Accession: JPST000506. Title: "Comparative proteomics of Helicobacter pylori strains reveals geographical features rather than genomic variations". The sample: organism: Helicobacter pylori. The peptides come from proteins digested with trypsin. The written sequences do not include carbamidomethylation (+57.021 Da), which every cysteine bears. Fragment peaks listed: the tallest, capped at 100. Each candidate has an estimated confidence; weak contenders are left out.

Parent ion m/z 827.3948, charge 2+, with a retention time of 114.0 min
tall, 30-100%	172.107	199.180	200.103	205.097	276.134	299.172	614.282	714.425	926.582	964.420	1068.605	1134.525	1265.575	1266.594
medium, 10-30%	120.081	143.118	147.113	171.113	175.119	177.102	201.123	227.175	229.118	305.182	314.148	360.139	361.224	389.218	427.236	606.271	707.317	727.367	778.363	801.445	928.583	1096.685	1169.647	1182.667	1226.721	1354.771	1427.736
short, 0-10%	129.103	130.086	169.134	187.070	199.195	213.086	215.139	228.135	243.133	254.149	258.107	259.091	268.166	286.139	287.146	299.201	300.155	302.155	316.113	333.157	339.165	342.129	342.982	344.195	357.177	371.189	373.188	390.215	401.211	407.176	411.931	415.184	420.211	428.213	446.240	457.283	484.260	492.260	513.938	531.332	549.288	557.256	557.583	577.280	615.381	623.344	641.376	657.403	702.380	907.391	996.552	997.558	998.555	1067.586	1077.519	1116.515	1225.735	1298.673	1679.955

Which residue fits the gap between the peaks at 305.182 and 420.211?
The difference is 115.029, which corresponds to aspartate (D), residue mass 115.027.

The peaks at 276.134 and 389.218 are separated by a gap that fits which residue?
Peak-to-peak difference 113.084; matches leucine or isoleucine (L/I), residue mass 113.084.

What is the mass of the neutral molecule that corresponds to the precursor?
Subtract 1.00728 from the m/z and multiply the result by 2: 1652.775 Da.

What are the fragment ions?
immonium F (120.081) | y1-H2O (129.103) | y1-NH3 (130.086) | y1 (147.113) | a2 (177.102) | y2-NH3 (201.123) | b2 (205.097) | internal GIG (228.135) | internal GEA (258.107) | b3 (276.134) | internal IGE (300.155) | internal LMG (302.155) | y3 (305.182) | internal GIGE (357.177) | a4 (361.224) | internal ALMG (373.188) | b4 (389.218) | y4 (420.211) | a6 (549.288) | b6 (577.280) | y6 (606.271) | y7 (707.317) | y8 (778.363) | y9 (907.391) | y10 (964.420) | y11 (1077.519) | y12-H2O (1116.515) | y12 (1134.525) | y13 (1265.575)

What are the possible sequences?
#1 GFALMGIGEATGEDSAK, 99%

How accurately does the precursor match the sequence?
The calculated value is m/z 827.3931, and the resulting error is +2.1 ppm.

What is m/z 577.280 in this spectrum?
The identity of the m/z 577.280 peak is b6: the first 6 residues (GFALMG), charge 1+.

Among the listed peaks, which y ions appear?
y1, y3, y4, y6, y7, y8, y9, y10, y11, y12 and y13.